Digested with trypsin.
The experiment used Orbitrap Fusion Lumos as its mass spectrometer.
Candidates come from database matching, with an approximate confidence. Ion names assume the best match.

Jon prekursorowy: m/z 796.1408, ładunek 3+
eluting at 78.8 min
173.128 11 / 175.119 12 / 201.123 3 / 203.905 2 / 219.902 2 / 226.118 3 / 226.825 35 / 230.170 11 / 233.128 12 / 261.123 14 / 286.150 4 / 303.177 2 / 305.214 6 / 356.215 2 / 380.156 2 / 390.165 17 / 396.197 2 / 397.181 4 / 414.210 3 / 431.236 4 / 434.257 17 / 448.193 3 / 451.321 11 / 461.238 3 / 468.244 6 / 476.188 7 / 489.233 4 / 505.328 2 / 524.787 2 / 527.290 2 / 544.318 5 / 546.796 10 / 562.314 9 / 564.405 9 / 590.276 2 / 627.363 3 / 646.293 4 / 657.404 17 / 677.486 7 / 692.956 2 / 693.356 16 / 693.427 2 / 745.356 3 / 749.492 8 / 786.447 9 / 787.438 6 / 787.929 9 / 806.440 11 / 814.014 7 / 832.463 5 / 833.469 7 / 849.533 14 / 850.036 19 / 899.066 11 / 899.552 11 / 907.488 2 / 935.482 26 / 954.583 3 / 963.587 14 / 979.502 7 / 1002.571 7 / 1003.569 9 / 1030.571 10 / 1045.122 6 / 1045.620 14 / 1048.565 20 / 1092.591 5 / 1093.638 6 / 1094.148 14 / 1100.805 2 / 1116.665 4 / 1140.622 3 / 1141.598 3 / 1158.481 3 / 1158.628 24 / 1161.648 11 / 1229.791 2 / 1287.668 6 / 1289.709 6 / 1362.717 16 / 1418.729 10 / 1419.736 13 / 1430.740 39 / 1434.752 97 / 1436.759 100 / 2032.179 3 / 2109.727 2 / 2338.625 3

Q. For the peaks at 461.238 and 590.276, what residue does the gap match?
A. Measured gap 129.038 versus residue mass 129.043: a match to glutamate (E).

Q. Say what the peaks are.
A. y1 at 451.321; y2 at 564.405; y3 at 677.486; y10^2 at 692.956; y11^2 at 749.492; y12^2 at 814.014; y13^2 at 849.533; y14^2 at 899.066; y15^2 at 963.587; y16^2 at 1045.122; y17^2 at 1093.638; b2 at 201.123; b4 at 461.238; b5 at 590.276; b10 at 1158.628; y15-H2O^2 at 954.583; b10-NH3 at 1141.598; a2 at 173.128; tag ion at 305.214; y13^2 13C at 850.036; y16^2 13C at 1045.620; y17^2 13C at 1094.148

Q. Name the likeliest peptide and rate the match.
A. TVPYEVAEIRPQVGGIIIK(+304.21)
Estimated confidence: 99%
Lower-ranked matches: -

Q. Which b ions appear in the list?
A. b2, b4, b5 and b10.

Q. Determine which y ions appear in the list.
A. y1, y2, y3, y10, y11, y12, y13, y14, y15, y16 and y17.